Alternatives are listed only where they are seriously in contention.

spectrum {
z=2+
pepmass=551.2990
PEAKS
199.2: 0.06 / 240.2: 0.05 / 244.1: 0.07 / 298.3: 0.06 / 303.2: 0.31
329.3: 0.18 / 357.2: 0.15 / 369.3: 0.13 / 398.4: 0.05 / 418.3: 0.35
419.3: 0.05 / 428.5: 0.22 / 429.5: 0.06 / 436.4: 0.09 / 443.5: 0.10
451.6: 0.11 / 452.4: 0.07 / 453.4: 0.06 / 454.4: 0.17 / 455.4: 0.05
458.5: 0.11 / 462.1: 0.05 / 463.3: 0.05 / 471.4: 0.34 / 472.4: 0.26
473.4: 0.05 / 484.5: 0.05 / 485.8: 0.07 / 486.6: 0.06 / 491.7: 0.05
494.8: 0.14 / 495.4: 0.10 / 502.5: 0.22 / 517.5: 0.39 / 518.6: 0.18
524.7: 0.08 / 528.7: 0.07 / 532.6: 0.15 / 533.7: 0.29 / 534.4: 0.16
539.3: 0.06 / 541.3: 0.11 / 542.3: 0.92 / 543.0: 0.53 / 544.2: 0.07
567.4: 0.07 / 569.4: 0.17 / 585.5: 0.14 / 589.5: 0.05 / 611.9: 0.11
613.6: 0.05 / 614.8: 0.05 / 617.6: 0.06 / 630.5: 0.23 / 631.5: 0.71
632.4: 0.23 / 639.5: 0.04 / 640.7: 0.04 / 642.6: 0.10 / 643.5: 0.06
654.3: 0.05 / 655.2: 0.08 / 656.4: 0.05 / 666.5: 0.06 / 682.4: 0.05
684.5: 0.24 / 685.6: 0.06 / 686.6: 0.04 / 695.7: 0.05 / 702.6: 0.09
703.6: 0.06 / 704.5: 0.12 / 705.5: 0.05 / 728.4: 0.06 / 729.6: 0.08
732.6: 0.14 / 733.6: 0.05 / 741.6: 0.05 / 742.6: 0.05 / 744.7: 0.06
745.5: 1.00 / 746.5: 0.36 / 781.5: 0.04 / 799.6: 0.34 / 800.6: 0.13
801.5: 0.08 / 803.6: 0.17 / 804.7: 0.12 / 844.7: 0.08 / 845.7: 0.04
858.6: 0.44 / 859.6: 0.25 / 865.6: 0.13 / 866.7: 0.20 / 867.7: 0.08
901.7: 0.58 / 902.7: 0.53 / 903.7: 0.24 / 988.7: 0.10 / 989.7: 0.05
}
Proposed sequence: LSGVDLVDQR [0.99]
PTMs: none
Molecular formula: C46H80N14O17
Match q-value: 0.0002
Protein: Apple domain-containing protein (SELMODRAFT_430784, D8TAI2)
Protein positions: 1104-1113
Order taken from the database: Q9-R10
Annotation: y2 = 303.2; y3 = 418.3; y4 = 517.5; y5 = 630.5; y6 = 745.5; y7 = 844.7; y8 = 901.7; y8^2 = 451.6; y9 = 988.7; b4 = 357.2; b6 = 585.5; b7 = 684.5; b8 = 799.6; y6-17 = 728.4; b3-18 = 240.2; b5-18 = 454.4; b6-18 = 567.4; b7-18 = 666.5; b8-18 = 781.5; a4 = 329.3; precursor-18^2 = 542.3; y3+i = 419.3; b5-18+i = 455.4; b7+i = 685.6; y6+i = 746.5; b8+i = 800.6; y7+i = 845.7; y9+i = 989.7

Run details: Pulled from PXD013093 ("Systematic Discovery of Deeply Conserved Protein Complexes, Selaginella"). Organism(s): Selaginella moellendorffii. Recorded for this sample: run type: fraction series; material: green tissue; extract: native protein extract, size exclusion chromatography; fraction: SEC fraction 06. Digestion protease: trypsin. Acquisition was done on Orbitrap Fusion Lumos. Fragments were measured at unit resolution, so match them within 0.5 m/z.